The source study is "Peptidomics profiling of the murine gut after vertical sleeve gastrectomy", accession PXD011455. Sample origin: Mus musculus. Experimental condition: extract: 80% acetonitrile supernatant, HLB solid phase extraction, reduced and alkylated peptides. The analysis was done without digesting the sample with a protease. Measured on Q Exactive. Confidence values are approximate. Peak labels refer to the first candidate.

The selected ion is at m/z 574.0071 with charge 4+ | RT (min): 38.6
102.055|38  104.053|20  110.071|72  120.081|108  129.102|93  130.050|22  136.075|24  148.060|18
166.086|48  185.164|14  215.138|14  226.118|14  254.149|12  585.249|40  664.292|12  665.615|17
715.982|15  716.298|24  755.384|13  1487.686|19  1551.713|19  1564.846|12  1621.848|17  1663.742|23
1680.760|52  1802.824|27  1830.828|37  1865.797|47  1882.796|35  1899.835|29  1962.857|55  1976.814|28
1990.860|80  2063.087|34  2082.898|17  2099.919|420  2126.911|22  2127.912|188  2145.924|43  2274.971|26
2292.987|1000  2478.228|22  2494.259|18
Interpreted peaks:
y1 +F 166.09
y11 1551.71
y12 +E 1680.76
b15 1830.83
b16 +C[Carbamidomethyl] 1990.86
b16^3 664.29
b17 +H 2127.91
y12-17 1663.74
y14-17 1865.80
a3 254.15
a15 1802.82
a16 1962.86
a17 2099.92
p 2292.99
imm E 102.06
imm H 110.07
imm F 120.08
First choice: [Gln->pyro-Glu]-QGLESDERFRTRENEC[Carbamidomethyl]HF (prob. 90%)
Molecular formula: C95H141N31O34S
Precursor error: +0.7 ppm
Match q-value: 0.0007
Protein match: Peroxiredoxin-4 (Prdx4, O08807)
Location: 39-56
Organism: Mus musculus
Neutral mass: 2291.999 Da